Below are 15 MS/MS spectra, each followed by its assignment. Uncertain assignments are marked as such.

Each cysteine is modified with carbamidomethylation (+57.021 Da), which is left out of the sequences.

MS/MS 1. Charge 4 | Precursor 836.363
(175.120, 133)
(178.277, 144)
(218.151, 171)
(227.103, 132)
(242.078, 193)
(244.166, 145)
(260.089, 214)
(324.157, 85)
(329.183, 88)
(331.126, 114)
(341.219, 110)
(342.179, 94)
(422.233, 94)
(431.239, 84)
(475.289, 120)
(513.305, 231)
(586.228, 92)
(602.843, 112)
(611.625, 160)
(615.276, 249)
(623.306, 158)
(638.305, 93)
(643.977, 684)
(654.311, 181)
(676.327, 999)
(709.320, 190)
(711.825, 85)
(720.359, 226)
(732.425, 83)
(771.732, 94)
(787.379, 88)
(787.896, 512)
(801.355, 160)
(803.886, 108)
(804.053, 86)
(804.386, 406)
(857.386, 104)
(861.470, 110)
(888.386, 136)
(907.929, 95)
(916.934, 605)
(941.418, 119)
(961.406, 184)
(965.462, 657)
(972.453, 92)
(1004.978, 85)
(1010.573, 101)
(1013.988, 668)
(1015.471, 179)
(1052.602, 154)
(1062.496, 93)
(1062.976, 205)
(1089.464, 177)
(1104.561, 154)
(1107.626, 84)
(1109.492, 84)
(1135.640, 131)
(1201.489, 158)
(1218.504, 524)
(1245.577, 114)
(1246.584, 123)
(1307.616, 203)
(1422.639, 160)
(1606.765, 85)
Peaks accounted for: {"y2": 218.15, "y4": 475.29, "y6": 732.43, "y7": 861.47, "y7++": 431.24, "y18++": 1062.98, "b3": 260.09, "b4": 331.13, "b9": 961.41, "b10": 1089.46, "b11": 1218.50, "y3-H2O": 329.18, "y7-H2O++": 422.23, "y11-H3PO4": 1307.62, "y11-H3PO4++": 654.31, "y12-H3PO4": 1422.64, "y12-H3PO4++": 711.83, "y14-H3PO4": 1606.77, "y14-H3PO4++": 803.89, "y16-H3PO4++": 916.93, "y17-H3PO4++": 965.46, "y18-H3PO4++": 1013.99, "b3-H2O": 242.08, "b6-H2O": 586.23, "b11-NH3": 1201.49, "internal EP": 227.10, "internal EPP": 324.16, "internal PPEALD": 623.31}
Sequence: GSDASWKNDQEPPPEALDFS[Phospho]DDEKEKEAK (secure, 99%)
PTMs: phosphorylation on S20
Theoretical neutral mass: 3341.4249 Da
Measured neutral mass: 3341.423 Da

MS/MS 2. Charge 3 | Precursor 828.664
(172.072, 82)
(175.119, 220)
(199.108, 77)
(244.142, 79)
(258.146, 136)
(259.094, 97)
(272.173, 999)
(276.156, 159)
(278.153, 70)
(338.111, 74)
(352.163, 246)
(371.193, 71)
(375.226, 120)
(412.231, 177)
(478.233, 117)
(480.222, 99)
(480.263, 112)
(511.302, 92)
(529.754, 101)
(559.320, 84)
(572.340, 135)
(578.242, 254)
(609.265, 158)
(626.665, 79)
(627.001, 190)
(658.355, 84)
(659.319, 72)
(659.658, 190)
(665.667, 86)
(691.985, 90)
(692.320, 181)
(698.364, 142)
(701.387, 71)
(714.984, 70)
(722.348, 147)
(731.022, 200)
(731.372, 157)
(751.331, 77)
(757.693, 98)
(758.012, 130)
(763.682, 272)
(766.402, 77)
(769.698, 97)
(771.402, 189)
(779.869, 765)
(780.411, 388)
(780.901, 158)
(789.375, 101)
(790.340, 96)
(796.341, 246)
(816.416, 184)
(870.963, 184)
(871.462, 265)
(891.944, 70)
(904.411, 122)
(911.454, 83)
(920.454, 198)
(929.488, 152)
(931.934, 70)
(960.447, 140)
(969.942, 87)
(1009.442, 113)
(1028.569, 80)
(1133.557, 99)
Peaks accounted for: none
Sequence: unassigned
Measured neutral mass: 2482.970 Da

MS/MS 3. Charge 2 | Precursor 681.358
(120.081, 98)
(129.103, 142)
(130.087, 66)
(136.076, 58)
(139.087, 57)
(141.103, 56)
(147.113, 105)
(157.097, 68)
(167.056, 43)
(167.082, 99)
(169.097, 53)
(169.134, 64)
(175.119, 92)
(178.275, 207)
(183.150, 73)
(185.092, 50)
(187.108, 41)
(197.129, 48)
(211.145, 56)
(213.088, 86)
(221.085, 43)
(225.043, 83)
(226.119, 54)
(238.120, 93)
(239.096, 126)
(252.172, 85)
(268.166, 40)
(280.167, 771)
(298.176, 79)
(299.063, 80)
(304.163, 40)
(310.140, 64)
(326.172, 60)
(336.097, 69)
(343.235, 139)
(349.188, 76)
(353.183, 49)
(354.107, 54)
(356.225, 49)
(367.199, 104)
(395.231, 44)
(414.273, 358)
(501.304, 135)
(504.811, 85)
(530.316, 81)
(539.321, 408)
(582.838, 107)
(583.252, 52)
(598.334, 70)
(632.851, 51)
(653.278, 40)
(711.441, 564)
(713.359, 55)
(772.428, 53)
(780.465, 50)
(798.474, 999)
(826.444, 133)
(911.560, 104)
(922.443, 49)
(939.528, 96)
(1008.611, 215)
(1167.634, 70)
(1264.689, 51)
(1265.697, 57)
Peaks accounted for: {"y1": 147.11, "y4": 414.27, "y5": 501.30, "y7": 711.44, "y7++": 356.23, "y8": 798.47, "y9": 911.56, "y10": 1008.61, "y10++": 504.81, "b2": 187.11, "b3": 354.11, "y1-H2O": 129.10, "y1-NH3": 130.09, "y8-H2O": 780.47, "y11-H3PO4++": 539.32, "y12-H3PO4++": 582.84, "b2-H2O": 169.10, "b3-H2O": 336.10, "b4-H3PO4": 353.18, "internal SP-CO": 157.10, "internal SP-H2O": 167.08, "internal PL-CO": 183.15, "internal SP": 185.09, "internal PL": 211.15, "internal PGI": 268.17, "internal PLS-H2O": 280.17, "internal PLS": 298.18, "internal PLSP": 395.23}
Sequence: VSS[Phospho]PLSPLSPGIK (secure, 98%)
PTMs: phosphorylation on S3
Theoretical neutral mass: 1360.7003 Da
Measured neutral mass: 1360.701 Da

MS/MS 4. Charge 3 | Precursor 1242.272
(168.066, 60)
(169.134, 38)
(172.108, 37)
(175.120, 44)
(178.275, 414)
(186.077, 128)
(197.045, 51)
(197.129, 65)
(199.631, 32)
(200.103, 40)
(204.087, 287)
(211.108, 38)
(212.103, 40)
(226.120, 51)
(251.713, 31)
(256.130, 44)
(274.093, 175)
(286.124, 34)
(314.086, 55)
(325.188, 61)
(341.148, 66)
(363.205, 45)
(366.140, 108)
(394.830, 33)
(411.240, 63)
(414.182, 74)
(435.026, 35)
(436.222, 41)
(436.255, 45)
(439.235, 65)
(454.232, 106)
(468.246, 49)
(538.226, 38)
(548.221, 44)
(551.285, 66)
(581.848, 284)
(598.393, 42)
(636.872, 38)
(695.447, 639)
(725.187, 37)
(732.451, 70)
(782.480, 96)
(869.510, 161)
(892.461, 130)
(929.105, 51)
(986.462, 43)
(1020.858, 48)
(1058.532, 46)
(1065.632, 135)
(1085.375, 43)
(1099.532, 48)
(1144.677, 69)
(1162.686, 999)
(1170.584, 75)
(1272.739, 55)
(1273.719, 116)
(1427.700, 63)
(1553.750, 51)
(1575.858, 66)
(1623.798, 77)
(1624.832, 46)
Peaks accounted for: none
Sequence: unidentified
Measured neutral mass: 3723.794 Da

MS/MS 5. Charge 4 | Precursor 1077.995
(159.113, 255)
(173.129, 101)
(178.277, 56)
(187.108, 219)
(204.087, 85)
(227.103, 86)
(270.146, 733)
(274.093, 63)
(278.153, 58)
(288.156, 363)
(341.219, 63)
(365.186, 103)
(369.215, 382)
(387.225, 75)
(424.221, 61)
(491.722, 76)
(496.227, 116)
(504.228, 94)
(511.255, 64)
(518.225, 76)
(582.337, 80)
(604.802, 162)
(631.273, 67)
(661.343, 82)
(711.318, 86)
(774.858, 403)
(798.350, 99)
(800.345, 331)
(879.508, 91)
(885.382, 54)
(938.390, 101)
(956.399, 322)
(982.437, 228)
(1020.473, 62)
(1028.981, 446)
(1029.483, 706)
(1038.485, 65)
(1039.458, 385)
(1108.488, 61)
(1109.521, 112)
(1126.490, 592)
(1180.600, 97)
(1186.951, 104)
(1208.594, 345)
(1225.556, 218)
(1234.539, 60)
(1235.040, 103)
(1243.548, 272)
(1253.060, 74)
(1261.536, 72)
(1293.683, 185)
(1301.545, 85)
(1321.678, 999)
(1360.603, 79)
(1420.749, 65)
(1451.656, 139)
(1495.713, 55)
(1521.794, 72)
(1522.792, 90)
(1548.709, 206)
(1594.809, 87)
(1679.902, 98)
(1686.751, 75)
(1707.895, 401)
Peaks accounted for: {"y2": 278.15, "y3": 365.19, "y4": 496.23, "y6": 711.32, "y7": 798.35, "y8": 885.38, "y9": 982.44, "y9++": 491.72, "y10": 1039.46, "y11": 1126.49, "y12": 1225.56, "y14": 1451.66, "y15": 1548.71, "y15++": 774.86, "y25++": 1301.55, "b2": 187.11, "b3": 288.16, "b4": 387.23, "b11": 1180.60, "b15": 1594.81, "b16": 1707.90, "y11-H2O": 1108.49, "b3-H2O": 270.15, "b4-H2O": 369.22, "a2": 159.11, "a16": 1679.90, "internal PE": 227.10, "internal PPTQ": 424.22, "internal PPTQS": 511.26}
Sequence: SVTVPEAENPRDSLVLPPTQSSSDSS[Phospho]PPEVSGPSSSQMSMK (outside chance, 35%); SVTVPEAENPRDSLVLPPTQS[Phospho]SSDSSPPEVSGPSSSQMSMK (outside chance, 15%); SVTVPEAENPRDSLVLPPTQSS[Phospho]SDSSPPEVSGPSSSQMSMK (outside chance, 15%); SVTVPEAENPRDSLVLPPTQSSS[Phospho]DSSPPEVSGPSSSQMSMK (outside chance, 15%)
These differ only in where the modification sits.
Measured neutral mass: 4307.951 Da

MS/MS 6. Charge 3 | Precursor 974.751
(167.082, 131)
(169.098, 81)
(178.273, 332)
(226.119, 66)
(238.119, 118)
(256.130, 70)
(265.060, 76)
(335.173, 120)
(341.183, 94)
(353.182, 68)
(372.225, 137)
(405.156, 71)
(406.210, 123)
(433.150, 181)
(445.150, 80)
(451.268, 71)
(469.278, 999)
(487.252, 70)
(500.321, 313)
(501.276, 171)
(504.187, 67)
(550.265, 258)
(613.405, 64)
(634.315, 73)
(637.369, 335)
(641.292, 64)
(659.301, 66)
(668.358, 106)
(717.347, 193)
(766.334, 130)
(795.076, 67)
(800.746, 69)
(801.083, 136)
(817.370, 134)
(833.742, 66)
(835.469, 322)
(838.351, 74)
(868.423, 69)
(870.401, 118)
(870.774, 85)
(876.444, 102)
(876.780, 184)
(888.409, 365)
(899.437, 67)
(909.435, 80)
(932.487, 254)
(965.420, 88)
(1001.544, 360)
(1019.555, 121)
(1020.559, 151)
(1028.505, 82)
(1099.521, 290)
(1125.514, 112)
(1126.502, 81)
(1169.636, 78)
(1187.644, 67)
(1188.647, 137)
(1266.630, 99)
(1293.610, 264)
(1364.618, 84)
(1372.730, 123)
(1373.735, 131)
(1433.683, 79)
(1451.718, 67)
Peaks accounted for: none
Sequence: not identified
Measured neutral mass: 2921.231 Da

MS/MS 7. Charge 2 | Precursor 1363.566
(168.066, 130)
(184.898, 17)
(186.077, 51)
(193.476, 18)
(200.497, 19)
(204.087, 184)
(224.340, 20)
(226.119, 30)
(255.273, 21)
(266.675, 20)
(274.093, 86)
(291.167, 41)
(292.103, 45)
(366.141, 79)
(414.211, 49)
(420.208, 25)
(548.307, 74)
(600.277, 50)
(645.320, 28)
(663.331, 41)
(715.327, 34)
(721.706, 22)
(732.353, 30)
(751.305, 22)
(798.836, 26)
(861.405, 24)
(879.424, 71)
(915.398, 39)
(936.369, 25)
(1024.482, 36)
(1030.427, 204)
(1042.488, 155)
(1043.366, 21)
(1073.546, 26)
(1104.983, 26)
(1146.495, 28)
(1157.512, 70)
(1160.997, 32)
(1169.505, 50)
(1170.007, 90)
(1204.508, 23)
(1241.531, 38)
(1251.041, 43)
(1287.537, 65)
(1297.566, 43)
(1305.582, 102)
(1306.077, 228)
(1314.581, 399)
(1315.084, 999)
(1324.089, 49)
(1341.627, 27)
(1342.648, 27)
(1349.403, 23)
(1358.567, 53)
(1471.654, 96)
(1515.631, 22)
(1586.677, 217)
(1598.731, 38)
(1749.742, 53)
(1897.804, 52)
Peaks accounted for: {"y3": 291.17, "y4": 420.21, "y5": 548.31, "y6": 663.33, "b4": 414.21, "b6": 600.28, "b8": 915.40, "b9": 1030.43, "b11": 1287.54, "b12": 1358.57, "b13": 1471.65, "b14": 1586.68, "b15": 1749.74, "y6-H2O": 645.32, "y7-H3PO4": 732.35, "y8-H3PO4": 879.42, "y9-H3PO4": 1042.49, "y10-H3PO4": 1157.51, "y12-H3PO4": 1341.63, "y14-H3PO4": 1598.73, "b19-H3PO4++": 1104.98, "b20-H3PO4++": 1169.51, "b22-H3PO4++": 1241.53, "p-H3PO4++": 1314.58, "b20-H3PO4++ iso1": 1170.01, "p-H3PO4++ iso1": 1315.08, "y12-H3PO4 iso1": 1342.65}
Sequence: GRAEGEWEDQEALDYFS[Phospho]DKESGK (secure, 99%)
PTMs: phosphorylation on S17
Theoretical neutral mass: 2725.1181 Da
Measured neutral mass: 2725.117 Da

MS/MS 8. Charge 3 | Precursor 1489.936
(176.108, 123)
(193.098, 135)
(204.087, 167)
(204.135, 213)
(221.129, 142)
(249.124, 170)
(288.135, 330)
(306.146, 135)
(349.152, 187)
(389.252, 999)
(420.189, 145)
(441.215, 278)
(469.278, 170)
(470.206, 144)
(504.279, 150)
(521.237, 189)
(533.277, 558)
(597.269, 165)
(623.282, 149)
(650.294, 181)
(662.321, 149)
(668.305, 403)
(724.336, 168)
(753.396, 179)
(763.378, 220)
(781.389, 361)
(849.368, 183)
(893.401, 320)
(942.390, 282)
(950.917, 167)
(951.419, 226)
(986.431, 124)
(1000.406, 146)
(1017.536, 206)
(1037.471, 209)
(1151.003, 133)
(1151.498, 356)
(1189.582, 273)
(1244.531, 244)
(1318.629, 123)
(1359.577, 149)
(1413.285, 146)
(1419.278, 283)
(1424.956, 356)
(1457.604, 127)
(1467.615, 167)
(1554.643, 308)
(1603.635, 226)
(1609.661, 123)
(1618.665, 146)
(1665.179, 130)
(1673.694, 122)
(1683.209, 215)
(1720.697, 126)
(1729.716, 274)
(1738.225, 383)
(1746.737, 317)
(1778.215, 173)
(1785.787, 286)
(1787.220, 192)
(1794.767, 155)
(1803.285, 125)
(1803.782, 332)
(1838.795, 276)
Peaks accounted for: none
Sequence: no confident match
Measured neutral mass: 4466.786 Da

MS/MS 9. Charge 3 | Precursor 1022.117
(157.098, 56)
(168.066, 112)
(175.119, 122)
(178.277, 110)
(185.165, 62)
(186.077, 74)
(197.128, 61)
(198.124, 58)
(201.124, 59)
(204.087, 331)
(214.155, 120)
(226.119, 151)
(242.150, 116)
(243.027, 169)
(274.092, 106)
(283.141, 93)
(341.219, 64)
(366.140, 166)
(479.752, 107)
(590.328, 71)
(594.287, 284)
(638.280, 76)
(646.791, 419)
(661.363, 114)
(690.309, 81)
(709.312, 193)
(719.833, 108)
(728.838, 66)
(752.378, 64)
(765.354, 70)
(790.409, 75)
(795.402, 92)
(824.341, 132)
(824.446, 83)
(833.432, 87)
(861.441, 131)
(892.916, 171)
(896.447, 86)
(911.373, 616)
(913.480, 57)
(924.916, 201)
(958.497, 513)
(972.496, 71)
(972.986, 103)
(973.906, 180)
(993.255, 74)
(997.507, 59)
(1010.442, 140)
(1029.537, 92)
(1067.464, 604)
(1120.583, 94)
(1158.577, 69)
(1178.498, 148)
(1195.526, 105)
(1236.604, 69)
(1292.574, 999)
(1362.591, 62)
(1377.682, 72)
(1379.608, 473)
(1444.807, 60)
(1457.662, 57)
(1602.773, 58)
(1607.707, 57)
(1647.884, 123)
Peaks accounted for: {"y1": 175.12, "y6": 594.29, "y7": 709.31, "y8": 824.34, "y9": 911.37, "y10": 1010.44, "y11": 1067.46, "y12": 1195.53, "y13": 1292.57, "y13++": 646.79, "y14": 1379.61, "y14++": 690.31, "y16": 1607.71, "b2": 242.15, "b3": 341.22, "b8": 913.48, "y13-NH3++": 638.28, "b7-NH3": 795.40, "b8-NH3": 896.45, "b9-NH3": 997.51, "a2": 214.16, "internal GV": 157.10, "internal PQ-CO": 198.12, "internal IS": 201.12, "internal PQ": 226.12, "internal PQG": 283.14}
Sequence: QLVNNKDTTS[Phospho]FEDISPQGVSDDSSTGSR (favoured, 75%); QLVNNKDTT[Phospho]SFEDISPQGVSDDSSTGSR (outside chance, 15%); QLVNNKDTTSFEDIS[Phospho]PQGVSDDSSTGSR (outside chance, 10%)
These differ only in where the modification sits.
Measured neutral mass: 3063.329 Da

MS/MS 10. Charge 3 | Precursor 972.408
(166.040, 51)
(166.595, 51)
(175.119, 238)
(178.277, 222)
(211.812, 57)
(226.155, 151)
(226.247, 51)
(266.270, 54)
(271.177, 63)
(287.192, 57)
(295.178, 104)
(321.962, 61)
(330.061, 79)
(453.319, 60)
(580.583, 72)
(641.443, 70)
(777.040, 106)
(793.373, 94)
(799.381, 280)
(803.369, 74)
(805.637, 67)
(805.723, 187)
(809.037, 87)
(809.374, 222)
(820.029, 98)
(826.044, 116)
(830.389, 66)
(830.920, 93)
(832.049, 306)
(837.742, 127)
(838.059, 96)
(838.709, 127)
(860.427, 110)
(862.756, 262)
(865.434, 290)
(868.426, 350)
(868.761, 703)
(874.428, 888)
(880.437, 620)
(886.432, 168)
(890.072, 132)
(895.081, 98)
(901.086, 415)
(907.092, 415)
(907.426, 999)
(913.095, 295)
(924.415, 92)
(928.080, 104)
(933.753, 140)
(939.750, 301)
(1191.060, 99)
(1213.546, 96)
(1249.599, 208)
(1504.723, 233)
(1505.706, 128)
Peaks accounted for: none
Sequence: unknown
Measured neutral mass: 2914.202 Da

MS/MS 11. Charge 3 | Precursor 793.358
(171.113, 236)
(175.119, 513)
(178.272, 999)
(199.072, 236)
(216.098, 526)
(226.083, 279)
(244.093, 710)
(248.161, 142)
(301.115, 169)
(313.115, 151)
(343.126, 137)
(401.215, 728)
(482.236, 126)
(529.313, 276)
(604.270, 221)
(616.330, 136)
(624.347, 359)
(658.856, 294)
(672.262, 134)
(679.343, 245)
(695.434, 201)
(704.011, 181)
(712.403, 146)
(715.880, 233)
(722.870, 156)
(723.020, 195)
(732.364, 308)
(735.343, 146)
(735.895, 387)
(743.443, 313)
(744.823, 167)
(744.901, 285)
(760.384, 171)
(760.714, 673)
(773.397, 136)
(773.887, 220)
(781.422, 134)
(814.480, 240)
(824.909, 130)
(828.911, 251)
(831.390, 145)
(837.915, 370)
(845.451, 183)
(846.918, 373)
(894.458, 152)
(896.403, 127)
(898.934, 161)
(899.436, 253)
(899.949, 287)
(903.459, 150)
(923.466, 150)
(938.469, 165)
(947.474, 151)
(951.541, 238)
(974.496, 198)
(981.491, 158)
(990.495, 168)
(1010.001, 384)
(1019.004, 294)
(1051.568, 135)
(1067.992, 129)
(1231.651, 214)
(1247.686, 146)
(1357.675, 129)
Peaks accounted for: {"y1": 175.12, "y3": 401.22, "y4": 529.31, "y6": 743.44, "y7": 814.48, "y8": 951.54, "y14++": 831.39, "y19++": 1067.99, "b2": 244.09, "b3": 301.12, "y15-H3PO4++": 846.92, "y16-H3PO4++": 903.46, "y18-H3PO4++": 990.50, "y19-H3PO4++": 1019.00, "b2-H2O": 226.08, "a2": 216.10}
Sequence: NEGSSIEDAQTS[Phospho]QHATLKPER (favoured, 70%); NEGSSIEDAQT[Phospho]SQHATLKPER (outside chance, 25%)
These differ only in where the modification sits.
Measured neutral mass: 2377.052 Da

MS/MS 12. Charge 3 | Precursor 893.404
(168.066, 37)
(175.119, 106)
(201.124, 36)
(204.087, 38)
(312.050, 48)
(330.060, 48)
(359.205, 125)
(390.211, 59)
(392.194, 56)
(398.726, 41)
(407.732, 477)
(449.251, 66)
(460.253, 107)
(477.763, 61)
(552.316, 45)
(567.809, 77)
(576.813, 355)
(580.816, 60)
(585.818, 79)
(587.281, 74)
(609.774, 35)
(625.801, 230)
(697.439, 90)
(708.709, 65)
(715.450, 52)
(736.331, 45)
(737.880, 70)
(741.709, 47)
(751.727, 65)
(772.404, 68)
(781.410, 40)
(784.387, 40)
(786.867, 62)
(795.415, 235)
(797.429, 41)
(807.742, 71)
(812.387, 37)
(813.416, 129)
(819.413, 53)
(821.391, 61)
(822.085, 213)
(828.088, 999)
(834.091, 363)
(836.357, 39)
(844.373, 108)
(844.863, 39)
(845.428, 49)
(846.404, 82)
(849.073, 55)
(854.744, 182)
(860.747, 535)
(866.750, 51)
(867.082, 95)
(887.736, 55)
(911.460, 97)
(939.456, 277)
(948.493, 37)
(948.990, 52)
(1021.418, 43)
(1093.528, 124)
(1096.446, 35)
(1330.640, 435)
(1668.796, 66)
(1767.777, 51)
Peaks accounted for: none
Sequence: not identified
Measured neutral mass: 2677.190 Da

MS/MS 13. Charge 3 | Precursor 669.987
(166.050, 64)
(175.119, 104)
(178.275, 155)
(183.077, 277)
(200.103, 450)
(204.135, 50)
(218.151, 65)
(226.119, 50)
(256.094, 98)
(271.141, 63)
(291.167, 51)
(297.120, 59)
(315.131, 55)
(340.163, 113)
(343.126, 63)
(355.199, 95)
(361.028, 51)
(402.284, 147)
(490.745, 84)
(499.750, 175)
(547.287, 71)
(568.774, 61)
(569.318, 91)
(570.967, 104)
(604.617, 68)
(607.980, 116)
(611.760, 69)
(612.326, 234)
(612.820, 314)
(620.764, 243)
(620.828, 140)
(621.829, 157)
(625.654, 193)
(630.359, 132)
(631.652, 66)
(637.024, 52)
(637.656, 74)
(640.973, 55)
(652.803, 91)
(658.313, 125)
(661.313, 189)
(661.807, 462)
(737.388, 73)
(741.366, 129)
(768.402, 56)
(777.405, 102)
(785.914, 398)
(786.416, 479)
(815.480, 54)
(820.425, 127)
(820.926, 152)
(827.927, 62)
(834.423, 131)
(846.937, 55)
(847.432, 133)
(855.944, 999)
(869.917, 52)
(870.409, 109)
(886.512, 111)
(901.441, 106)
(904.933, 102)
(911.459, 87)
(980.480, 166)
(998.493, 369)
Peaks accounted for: none
Sequence: unassigned
Measured neutral mass: 2006.939 Da

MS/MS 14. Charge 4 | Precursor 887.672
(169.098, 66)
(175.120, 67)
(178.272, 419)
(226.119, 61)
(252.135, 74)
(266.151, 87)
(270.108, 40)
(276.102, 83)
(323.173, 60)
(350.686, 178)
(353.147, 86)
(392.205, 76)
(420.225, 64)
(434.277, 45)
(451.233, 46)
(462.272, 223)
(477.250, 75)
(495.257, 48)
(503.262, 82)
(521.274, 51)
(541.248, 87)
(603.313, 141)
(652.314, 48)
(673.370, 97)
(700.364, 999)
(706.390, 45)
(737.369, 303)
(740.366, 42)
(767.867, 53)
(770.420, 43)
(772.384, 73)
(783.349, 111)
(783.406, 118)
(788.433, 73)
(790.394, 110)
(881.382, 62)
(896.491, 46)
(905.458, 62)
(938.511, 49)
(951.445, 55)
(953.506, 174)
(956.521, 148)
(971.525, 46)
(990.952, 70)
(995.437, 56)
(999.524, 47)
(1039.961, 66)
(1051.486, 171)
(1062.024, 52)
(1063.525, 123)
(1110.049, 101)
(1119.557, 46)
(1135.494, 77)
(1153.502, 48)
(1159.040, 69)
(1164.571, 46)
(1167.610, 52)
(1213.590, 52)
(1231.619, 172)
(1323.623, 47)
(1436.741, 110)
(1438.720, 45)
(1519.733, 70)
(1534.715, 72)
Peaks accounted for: none
Sequence: unknown
Measured neutral mass: 3546.659 Da

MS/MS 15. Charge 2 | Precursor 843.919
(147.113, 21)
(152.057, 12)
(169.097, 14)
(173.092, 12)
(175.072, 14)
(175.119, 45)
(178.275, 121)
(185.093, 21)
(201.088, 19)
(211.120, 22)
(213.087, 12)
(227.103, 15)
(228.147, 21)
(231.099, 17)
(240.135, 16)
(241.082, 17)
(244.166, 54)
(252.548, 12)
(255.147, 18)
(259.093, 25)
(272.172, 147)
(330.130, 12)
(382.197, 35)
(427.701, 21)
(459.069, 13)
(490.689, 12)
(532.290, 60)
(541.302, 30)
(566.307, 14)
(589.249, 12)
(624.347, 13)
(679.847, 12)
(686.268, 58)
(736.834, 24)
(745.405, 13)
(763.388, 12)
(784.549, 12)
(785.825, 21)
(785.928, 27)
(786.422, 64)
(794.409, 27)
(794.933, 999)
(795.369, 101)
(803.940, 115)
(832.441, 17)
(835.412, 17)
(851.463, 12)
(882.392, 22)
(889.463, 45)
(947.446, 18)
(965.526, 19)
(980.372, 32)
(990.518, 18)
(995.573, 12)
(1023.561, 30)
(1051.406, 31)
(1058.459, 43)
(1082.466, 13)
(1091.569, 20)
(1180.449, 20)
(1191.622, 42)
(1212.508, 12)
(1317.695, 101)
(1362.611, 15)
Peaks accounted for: none
Sequence: unassigned
Measured neutral mass: 1685.823 Da

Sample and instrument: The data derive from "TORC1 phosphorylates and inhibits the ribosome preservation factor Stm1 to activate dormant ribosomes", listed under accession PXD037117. The study covers Saccharomyces cerevisiae and Homo sapiens. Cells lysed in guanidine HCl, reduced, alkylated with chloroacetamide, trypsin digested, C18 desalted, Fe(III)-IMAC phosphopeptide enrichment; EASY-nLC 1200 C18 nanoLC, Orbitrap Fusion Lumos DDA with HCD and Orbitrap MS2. Instrument of acquisition: Orbitrap Fusion Lumos.